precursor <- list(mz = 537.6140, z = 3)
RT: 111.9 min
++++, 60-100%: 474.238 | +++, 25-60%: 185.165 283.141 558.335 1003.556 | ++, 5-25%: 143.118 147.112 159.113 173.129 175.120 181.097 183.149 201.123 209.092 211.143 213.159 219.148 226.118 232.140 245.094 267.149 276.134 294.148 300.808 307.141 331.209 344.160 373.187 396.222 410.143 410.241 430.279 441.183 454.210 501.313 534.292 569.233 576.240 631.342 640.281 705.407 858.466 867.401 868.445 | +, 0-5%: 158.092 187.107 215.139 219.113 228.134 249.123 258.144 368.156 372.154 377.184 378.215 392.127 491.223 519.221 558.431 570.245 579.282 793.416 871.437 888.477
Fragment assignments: 534.292: b4 | 867.401: y8 | 640.281: y5 | 147.112: y1 | 569.233: y4 | 454.210: y3 | 307.141: y2 | 858.466: b8 | 631.342: b5 | 377.184: y6^2 | 258.144: b2
Plausible peptides:
1. KEYLPIGGLADFC(cam)K, probability 90%
Molecular formula: C74H115N17O21S
Theoretical neutral mass: 1609.8174 Da
Bonds covered: 10 of 13
Neutral mass: 1609.820 Da
Termini: one end was not made by the enzyme
Stretches of unproven order: K1-E2, Y3-L4

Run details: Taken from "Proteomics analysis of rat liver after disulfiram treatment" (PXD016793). Source species: Rattus norvegicus. Recorded for this sample: strain: Sprague-Dawley; material: liver; treatment: none (standard diet alone); dose: 0 mg/kg body weight; medium: standard diet; time: 12 weeks. The proteins were cleaved with trypsin. Acquisition details: instrument Q Exactive, fragmentation HCD.